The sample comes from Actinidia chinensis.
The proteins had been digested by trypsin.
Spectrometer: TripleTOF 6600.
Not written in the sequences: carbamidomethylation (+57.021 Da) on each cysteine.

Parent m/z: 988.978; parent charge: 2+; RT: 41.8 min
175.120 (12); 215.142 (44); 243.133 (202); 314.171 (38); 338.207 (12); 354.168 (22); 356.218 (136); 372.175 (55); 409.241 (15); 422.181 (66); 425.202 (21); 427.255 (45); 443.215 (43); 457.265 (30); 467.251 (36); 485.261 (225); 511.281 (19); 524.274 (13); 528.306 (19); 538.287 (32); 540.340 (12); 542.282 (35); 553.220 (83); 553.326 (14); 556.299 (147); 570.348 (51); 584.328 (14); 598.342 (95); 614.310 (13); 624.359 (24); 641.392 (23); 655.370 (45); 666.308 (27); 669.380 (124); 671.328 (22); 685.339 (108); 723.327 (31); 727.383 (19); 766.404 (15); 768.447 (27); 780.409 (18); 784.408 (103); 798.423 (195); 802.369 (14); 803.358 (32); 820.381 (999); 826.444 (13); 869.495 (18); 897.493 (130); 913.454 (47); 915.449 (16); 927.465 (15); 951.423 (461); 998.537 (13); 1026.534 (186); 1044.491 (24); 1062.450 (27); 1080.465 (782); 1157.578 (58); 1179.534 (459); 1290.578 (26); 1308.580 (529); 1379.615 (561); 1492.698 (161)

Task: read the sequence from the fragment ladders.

Neutral mass 1975.941 Da (precursor m/z 988.978, 2+).

y series, read from the C-terminus, beginning at water plus a proton (19.018):
y1 175.120: +156.102 = R
y3 422.181: +247.061 = a gap, perhaps C(+57.02) + S
y4 553.220: +131.039 = M
y5 666.308: +113.088 = L/I
y6 723.327: +57.019 = G
y7 820.381: +97.054 = P
y8 951.423: +131.042 = M
y9 1080.465: +129.042 = E
y10 1179.534: +99.069 = V
y11 1308.580: +129.046 = E
y12 1379.615: +71.035 = A
y13 1492.698: +113.083 = L/I
From: last y ion; to: whole peptide (MH+); difference: 484.25 = a stretch that the mass alone does not identify

b ions, from the N-terminus, starting at a proton (1.007):
b2 243.133: +242.126 = a gap, perhaps E + L/I, or K + N
b3 356.218: +113.085 = L/I
b4 485.261: +129.043 = E
b5 598.342: +113.081 = L/I
b6 669.380: +71.038 = A
b7 798.423: +129.043 = E
b8 897.493: +99.070 = V
b9 1026.534: +129.041 = E
b10 1157.578: +131.044 = M

These steps get as far as <242.126>LELAEVEMPGLM<247.061>R, leaving the gaps open. Any L could be I.

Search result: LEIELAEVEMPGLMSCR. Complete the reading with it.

242.126: LE, 242.127 by calculation
247.061: SC(cam), 247.063 by calculation
Total: 1975.942 Da calculated, 1975.941 Da from the precursor.

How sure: 0.99
Explained peaks:
- 175.120: y1
- 215.142: a2
- 243.133: b2
- 314.171: ELA internal
- 338.207: b3-H2O
- 354.168: EIE-H2O internal
- 356.218: b3
- 372.175: EIE internal
- 422.181: y3
- 427.255: IELA internal
- 443.215: ELAE internal
- 457.265: a4
- 467.251: b4-H2O
- 485.261: b4
- 553.220: y4
- 570.348: a5
- 598.342: b5
- 641.392: a6
- 666.308: y5
- 669.380: b6
- 723.327: y6
- 780.409: b7-H2O
- 798.423: b7
- 802.369: y7-H2O
- 803.358: y7-NH3
- 820.381: y7
- 869.495: a8
- 897.493: b8
- 951.423: y8
- 998.537: a9
- 1026.534: b9
- 1062.450: y9-H2O
- 1080.465: y9
- 1157.578: b10
- 1179.534: y10
- 1290.578: y11-H2O
- 1308.580: y11
- 1379.615: y12
- 1492.698: y13